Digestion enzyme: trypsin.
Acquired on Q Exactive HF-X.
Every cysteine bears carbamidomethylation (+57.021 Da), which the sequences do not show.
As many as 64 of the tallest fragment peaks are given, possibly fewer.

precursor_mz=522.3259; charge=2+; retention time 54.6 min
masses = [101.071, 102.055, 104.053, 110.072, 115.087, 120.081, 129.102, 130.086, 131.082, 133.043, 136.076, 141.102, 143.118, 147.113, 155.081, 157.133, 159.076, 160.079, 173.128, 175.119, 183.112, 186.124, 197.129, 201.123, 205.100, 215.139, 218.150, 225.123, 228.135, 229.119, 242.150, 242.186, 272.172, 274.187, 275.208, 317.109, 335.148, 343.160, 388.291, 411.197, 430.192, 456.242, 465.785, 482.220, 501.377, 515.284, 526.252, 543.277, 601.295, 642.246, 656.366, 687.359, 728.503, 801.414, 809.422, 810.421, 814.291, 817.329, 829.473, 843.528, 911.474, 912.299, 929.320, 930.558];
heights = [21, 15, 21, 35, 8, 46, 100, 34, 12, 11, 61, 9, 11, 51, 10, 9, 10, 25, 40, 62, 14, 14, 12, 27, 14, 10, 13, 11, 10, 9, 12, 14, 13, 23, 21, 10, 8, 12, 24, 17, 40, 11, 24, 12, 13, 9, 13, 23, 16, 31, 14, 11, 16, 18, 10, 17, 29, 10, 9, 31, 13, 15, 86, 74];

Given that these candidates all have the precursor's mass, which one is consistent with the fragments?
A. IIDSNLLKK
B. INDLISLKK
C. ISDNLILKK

Chosen: C (ISDNLILKK).

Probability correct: 99%
Fragment annotation:
y1-18 129.102
y1-17 130.086
y1 147.113
a2 173.128
b2-18 183.112
b2 201.123
y2 275.208
int. SDN 317.109
int. DNL 343.160
y3 388.291
b4 430.192
int. DNLI 456.242
y8^2 465.785
y4 501.377
a5 515.284
b5-17 526.252
b5 543.277
b6 656.366
y6 728.503
y7 843.528
y8 930.558